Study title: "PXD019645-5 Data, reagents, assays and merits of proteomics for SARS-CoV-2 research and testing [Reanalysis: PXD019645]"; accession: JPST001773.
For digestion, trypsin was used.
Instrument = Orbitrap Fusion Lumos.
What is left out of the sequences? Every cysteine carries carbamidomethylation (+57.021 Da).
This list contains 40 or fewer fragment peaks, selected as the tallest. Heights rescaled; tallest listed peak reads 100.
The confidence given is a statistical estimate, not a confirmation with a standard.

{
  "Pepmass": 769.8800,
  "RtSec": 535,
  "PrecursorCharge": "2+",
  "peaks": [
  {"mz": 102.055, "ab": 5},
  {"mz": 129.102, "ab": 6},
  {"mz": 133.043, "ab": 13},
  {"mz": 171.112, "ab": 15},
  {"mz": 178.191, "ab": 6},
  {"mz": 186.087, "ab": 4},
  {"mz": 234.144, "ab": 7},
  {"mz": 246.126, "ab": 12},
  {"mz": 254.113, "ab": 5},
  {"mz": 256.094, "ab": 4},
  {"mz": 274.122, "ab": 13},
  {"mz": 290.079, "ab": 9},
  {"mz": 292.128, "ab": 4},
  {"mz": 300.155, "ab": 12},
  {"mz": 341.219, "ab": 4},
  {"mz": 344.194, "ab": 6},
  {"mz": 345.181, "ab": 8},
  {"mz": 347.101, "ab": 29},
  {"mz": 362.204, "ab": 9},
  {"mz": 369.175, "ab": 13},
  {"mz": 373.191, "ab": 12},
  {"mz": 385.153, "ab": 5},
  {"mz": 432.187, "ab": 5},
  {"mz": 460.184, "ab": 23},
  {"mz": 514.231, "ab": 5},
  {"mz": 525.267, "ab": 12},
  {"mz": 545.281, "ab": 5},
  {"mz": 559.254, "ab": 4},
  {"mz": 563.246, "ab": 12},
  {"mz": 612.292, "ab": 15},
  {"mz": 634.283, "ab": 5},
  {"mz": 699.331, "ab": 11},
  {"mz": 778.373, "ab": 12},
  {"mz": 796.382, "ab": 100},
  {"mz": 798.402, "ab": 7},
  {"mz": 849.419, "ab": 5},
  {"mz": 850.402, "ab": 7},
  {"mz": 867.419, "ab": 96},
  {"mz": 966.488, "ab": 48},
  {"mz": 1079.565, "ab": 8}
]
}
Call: IGECLVAPSSYQSK (99%)
Mods: only the fixed ones
Precursor error: +0.5 ppm
Explained intensity: 88%
Backbone bonds with an ion: 11 of 13
Precursor neutral mass: 1537.745 Da
Residues whose order the peaks leave open: I1-G2, S13-K14
Assignments:
m/z 234.144: y2
m/z 362.204: y3
m/z 525.267: y4
m/z 612.292: y5
m/z 699.331: y6
m/z 796.382: y7
m/z 867.419: y8
m/z 966.488: y9
m/z 1079.565: y10
m/z 171.112: b2
m/z 300.155: b3
m/z 460.184: b4
m/z 129.102: y1-H2O
m/z 344.194: y3-H2O
m/z 345.181: y3-NH3
m/z 778.373: y7-H2O
m/z 849.419: y8-H2O
m/z 850.402: y8-NH3
m/z 432.187: a4
m/z 246.126: internal CL-CO
m/z 274.122: internal CL
m/z 290.079: internal EC
m/z 292.128: internal YQ
m/z 347.101: internal GEC
m/z 373.191: internal CLV
m/z 563.246: internal PSSYQ
m/z 102.055: E immonium
m/z 133.043: C(cam) immonium